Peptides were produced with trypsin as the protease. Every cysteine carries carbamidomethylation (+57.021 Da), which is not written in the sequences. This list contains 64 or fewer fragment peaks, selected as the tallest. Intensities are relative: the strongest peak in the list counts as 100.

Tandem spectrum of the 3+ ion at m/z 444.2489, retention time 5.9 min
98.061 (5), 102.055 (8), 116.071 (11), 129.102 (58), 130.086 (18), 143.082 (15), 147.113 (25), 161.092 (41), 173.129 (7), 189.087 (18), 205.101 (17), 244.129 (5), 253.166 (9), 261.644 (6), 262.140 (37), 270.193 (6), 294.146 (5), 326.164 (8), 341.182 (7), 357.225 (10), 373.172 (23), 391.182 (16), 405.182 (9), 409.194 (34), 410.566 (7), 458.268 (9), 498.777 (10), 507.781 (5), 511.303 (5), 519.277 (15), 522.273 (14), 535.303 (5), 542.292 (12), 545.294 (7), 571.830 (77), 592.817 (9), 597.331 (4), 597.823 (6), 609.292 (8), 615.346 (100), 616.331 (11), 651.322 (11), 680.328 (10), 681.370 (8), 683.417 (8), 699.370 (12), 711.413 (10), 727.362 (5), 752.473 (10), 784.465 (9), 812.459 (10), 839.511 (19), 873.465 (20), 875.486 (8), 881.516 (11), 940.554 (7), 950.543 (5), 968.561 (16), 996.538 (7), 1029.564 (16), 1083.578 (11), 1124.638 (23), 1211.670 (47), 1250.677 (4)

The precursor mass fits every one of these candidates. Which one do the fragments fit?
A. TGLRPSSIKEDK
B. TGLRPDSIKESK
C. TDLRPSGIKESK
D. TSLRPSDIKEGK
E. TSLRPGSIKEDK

TSLRPGSIKEDK, option E.

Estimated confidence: 99%
Fragment annotation:
102.055 imm(E)
129.102 y1-H2O
130.086 y1-NH3
147.113 y1
161.092 a2
189.087 b2
244.129 y2-H2O
262.140 y2
270.193 internal-LR
357.225 internal-SLR
373.172 y3-H2O
391.182 y3
410.566 y11+++
458.268 b4
519.277 y4
535.303 b10++
571.830 y10++
592.817 b11++
615.346 y11++
681.370 b7-H2O
699.370 b7
784.465 a8
812.459 b8
873.465 y8
940.554 b9
1029.564 y9
1124.638 y10-H2O
1211.670 y11-H2O
Likely also present: RHDLEASVEM(+15.99)K (3+), giving y2 294.146, b3 409.194, y5 609.292, b5 651.322, y6 680.328